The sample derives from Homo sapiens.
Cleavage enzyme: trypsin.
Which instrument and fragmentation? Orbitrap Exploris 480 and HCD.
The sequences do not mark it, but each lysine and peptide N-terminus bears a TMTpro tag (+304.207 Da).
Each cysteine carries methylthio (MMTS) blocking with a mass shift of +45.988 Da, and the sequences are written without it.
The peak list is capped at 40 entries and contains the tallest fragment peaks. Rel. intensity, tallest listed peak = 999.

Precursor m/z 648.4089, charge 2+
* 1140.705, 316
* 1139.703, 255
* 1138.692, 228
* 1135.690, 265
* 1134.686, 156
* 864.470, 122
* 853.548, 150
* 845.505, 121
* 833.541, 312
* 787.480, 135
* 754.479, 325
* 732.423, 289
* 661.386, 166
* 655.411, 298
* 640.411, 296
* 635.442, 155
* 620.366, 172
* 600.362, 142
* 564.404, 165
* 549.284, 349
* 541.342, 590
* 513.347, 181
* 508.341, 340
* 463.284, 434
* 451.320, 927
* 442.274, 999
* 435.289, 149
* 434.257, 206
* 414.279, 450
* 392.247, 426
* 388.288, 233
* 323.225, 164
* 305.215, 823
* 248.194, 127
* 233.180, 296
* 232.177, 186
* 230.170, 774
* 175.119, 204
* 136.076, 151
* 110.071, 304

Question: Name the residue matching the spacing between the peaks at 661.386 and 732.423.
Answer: Gap 71.037: alanine (A), residue mass 71.037.

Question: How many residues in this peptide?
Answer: Residues: 7.

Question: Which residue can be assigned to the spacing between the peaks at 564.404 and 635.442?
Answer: The residue mass of alanine (A) is 71.037, which matches the gap of 71.038.

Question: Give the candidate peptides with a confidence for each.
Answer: SAPTAIK
Conf.: 98%

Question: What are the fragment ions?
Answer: 451.32 y1; 305.22 tag ion; 463.28 b2; 392.25 b1; 833.54 y5; 732.42 b5; 661.39 b4; 564.40 y2; 635.44 y3; 435.29 a2; 845.51 b6

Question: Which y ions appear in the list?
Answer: y1, y2, y3 and y5.

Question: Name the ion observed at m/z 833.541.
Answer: The identity of the m/z 833.541 peak is y5: the last 5 residues (PTAIK), charge 1+.

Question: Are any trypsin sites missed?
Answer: Missed sites: 0.

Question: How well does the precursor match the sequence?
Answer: Error -5.7 ppm vs. calculated m/z 648.4126.